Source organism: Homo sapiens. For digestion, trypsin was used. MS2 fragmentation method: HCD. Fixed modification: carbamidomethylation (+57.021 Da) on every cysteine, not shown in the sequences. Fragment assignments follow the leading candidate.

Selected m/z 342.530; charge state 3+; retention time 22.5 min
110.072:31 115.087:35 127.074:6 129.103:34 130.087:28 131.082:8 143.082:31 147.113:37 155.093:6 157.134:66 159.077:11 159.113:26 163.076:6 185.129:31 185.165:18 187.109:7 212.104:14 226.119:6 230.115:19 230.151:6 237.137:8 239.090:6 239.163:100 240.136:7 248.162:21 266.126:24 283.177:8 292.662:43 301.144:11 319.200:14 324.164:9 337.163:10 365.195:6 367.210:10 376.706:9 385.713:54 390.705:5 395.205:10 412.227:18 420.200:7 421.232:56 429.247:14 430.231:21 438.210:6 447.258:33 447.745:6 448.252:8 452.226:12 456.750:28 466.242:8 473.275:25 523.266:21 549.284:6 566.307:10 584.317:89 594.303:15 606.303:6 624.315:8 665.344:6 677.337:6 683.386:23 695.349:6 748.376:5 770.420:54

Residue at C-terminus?
K, lysine.

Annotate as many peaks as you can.
110.072 is H immonium, 115.087 is internal AA-CO, 129.103 is y1-H2O+, 130.087 is y1-NH3+, 131.082 is internal AS-CO, 143.082 is internal AA, 147.113 is y1+, 157.134 is a2+, 159.077 is internal AS, 159.113 is internal SV-CO, 185.129 is b2+, 187.109 is internal SV, 212.104 is internal AAS-H2O, 230.115 is internal AAS, 230.151 is y2-H2O+, 237.137 is internal VH, 248.162 is y2+, 266.126 is internal HQ, 292.662 is y5++, 319.200 is y3+, 337.163 is internal HQA, 365.195 is internal VHQ, 376.706 is y7-H2O++, 385.713 is y7++, 395.205 is internal ASVH, 412.227 is y8-H2O++, 421.232 is y8++, 429.247 is y4-H2O+, 430.231 is y4-NH3+, 438.210 is internal HQAT, 447.258 is y4+, 447.745 is y9-H2O++, 452.226 is internal SVHQ, 456.750 is y9++, 566.307 is y5-H2O+, 584.317 is y5+, 683.386 is y6+, 770.420 is y7+

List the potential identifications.
LAASVHQATK (99%)